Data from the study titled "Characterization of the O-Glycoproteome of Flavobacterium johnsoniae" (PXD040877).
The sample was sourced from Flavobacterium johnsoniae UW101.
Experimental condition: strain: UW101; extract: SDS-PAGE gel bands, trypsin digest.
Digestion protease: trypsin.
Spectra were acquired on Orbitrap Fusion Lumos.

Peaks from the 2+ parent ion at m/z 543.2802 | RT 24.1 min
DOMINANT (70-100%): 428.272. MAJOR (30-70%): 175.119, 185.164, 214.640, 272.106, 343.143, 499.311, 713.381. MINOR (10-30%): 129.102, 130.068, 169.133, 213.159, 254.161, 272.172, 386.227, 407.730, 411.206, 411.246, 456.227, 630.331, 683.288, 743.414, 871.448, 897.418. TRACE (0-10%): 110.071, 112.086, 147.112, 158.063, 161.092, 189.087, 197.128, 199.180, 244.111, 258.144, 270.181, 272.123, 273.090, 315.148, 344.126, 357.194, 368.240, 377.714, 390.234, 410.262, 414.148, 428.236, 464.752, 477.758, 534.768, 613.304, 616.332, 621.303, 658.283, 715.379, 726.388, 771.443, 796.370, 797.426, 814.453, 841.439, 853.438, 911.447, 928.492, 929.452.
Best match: (+26)-MNALSDPRR, 0.85; or another sequence or form, 0.15
Precursor error: +1.0 ppm; Bond coverage: 6 of 8; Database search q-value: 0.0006; Source protein: RagB/SusD domain protein (Fjoh_0404, A5FMX2); Position in protein: 289-297; Species: Flavobacterium johnsoniae; Order not fixed by the main ion series: S5-D6, P7-R8
Peaks accounted for: 175.119 y1, 428.272 y3, 630.331 y5, 743.414 y6, 814.453 y7, 407.730 y7²⁺, 928.492 y8, 464.752 y8²⁺, 158.063 b1, 272.106 b2, 343.143 b3, 456.227 b4, 658.283 b6, 911.447 b8, 410.262 y3-H2O, 411.246 y3-NH3, 613.304 y5-NH3, 726.388 y6-NH3, 797.426 y7-NH3, 130.068 a1, 244.111 a2, 315.148 a3, 428.236 a4, 534.768 parent-NH3²⁺, 254.161 int PR, 112.086 immonium R-NH3